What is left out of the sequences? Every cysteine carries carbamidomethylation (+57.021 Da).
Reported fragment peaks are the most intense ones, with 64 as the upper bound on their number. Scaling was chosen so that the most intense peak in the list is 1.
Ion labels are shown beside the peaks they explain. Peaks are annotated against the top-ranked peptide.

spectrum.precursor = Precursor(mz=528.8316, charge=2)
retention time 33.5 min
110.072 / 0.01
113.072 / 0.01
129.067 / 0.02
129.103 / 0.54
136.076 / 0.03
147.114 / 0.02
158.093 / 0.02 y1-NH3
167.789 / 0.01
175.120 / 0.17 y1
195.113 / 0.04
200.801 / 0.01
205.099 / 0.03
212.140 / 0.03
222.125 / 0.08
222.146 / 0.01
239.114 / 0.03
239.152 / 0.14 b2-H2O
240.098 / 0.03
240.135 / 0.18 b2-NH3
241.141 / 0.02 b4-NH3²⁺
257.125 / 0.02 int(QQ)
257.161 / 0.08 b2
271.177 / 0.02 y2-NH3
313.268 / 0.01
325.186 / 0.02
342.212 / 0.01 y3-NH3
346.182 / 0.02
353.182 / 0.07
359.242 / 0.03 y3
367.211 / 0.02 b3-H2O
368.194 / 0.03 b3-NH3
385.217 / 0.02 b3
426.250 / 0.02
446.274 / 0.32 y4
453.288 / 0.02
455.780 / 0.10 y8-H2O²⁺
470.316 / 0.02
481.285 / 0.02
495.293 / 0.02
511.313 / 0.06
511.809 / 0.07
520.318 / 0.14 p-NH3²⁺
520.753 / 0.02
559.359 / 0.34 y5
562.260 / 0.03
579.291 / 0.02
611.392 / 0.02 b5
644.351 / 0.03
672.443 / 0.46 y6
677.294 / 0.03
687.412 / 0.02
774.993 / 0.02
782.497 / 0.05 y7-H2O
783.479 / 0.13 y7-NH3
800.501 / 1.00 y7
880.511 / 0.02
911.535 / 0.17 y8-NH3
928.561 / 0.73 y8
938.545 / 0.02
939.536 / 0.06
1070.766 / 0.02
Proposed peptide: KQQLLSAIR
Confidence in the match: 99%
Other candidates: none
Elemental formula: C46H85N15O13 | Error: +3.3 ppm | Matched intensity: 73% | Protein's organism: Homo sapiens

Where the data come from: organism=Homo sapiens. How were the ions fragmented? By HCD.